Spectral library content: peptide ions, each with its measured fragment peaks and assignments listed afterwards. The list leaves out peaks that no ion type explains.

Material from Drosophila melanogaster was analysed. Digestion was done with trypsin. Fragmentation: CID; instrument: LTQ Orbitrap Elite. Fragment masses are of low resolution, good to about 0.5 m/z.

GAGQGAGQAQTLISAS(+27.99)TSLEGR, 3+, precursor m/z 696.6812
```
361.3;31 <y3>
474.5;35 <y4>
499.5;39 <b7>
561.4;34 <y5>
662.5;59 <y6>
777.7;100 <y7>
778.8;30 <y7 13C>
826.5;41 <b10>
848.5;58 <y8>
935.6;41 <y9>
1240.7;29 <b14>
```
Chance of being right: 85%

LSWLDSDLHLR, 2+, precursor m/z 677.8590
```
288.3;17 <y2>
369.4;35 <b3-H2O>
387.3;14 <b3>
425.4;16 <y3>
538.4;33 <y4>
577.8;52 <y9^2>
597.4;17 <b5-H2O>
621.4;27 <y10^2>
740.6;44 <y6>
741.6;10 <y6 13C>
855.6;100 <y7>
856.7;26 <y7 13C>
968.7;48 <y8>
969.7;12 <y8 13C>
```
Chance of being right: 99%